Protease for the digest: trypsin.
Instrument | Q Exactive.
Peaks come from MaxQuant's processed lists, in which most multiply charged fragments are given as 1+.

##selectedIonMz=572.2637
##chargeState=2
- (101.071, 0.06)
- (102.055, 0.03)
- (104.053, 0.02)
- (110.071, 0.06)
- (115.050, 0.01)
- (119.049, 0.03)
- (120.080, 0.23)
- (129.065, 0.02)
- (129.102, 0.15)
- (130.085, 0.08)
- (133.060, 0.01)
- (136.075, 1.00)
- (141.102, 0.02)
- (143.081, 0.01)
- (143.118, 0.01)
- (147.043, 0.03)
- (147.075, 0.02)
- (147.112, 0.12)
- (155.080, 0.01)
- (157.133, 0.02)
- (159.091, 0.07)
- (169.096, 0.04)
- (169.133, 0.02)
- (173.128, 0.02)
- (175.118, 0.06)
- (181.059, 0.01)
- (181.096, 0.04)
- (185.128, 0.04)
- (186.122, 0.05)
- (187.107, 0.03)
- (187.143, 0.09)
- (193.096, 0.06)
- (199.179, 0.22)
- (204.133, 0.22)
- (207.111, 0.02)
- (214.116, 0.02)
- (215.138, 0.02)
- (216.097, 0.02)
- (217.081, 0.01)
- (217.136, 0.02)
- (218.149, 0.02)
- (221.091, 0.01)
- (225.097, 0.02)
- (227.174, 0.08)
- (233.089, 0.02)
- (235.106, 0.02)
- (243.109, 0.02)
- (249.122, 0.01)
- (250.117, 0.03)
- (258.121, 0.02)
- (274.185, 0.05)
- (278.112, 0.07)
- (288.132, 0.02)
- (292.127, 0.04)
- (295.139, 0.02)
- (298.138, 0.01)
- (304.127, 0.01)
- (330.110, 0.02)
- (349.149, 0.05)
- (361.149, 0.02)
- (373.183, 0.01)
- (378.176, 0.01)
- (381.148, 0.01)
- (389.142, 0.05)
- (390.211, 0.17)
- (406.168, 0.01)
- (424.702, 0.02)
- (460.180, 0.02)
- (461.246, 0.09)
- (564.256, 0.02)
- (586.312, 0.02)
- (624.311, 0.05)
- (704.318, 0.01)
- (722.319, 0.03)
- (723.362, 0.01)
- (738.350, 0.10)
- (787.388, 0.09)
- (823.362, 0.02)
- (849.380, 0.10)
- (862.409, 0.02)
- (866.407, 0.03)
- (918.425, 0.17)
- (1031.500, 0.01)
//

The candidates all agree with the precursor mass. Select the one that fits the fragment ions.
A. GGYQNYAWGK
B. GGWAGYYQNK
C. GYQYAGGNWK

A, which is GGYQNYAWGK. The b and y ion matches total 10 for A, 2 for B and 3 for C.

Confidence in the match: high
Explained peaks:
- y_1, 147.11
- y_2, 204.13
- y_3, 390.21
- y_4, 461.25
- y_5, 624.31
- y_6, 738.35
- y_7, 866.41
- b_2, 115.05
- b_3, 278.11
- b_4, 406.17
- y_1-H2O, 129.10
- y_1-NH3, 130.09
- y_2-H2O, 186.12
- y_2-NH3, 187.11
- y_3-NH3, 373.18
- y_7-NH3, 849.38
- b_4-NH3, 389.14
- a_3, 250.12
- a_4, 378.18
- int. GY-CO, 193.10
- int. YA-CO, 207.11
- int. GY, 221.09
- int. YA, 235.11
- int. QN, 243.11
- int. AW, 258.12
- int. YQ, 292.13
- int. GYQ, 349.15
- imm Q, 101.07
- imm Y, 136.08
- imm W, 159.09